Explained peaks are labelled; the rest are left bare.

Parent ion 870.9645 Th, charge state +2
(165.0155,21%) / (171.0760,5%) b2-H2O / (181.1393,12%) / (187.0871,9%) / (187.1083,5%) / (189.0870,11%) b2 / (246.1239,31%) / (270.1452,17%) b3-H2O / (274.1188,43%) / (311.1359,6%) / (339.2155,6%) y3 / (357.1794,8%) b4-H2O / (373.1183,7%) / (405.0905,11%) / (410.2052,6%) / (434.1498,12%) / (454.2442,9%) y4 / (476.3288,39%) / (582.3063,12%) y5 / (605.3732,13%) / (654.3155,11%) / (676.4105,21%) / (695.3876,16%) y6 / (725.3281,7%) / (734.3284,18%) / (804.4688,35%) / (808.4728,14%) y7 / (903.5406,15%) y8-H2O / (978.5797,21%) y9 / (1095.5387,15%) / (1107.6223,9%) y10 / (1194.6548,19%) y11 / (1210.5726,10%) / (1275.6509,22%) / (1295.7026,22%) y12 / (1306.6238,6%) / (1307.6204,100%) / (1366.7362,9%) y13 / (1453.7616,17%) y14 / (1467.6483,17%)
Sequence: TSVSATSEGLLLQDTSK[Label:2H(4)]
Confidence: very high, 99%
Modified residues: a SILAC label on K17
Molecular formula: C72H121[2H]4N19O30
Calculated mass: 1739.9091 Da
Precursor error: +3.1 ppm
Share of listed intensity explained: 31%
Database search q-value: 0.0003
Protein match: Protein ABHD18 (ABHD18, Q0P651)
Residues: 286-302
Species: Homo sapiens
Measured neutral mass: 1739.914 Da
Residues whose order the peaks leave open: T1-S2, G9-L10, T15-K17

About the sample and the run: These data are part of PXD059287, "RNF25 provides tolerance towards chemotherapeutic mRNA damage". Sample organism: Homo sapiens. Conditions of this sample: strain: HAP1; material: cells; dose: 5 µM; time: 4 hours; extract: diGly (ubiquitin remnant) peptide enrichment. Enzyme: trypsin. The mass spectrometer used was Q Exactive Plus, with HCD as the fragmentation method.